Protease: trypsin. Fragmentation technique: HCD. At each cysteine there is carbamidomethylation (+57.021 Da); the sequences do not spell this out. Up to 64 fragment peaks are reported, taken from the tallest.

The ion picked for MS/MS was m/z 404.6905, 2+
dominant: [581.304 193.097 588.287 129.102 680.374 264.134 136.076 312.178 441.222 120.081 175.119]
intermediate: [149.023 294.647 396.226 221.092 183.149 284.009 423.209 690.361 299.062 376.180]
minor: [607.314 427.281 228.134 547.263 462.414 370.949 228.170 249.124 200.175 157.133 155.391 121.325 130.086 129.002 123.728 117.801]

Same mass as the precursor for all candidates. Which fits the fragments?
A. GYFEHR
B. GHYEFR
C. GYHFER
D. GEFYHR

Candidate A: GYFEHR.

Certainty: almost certain, 99%
Fragment annotation:
imm. F: 120.081
imm. Y: 136.076
y1: 175.119
a2: 193.097
b2: 221.092
y4++: 294.647
y2: 312.178
y5++: 376.180
y3-H2O: 423.209
y3: 441.222
y4: 588.287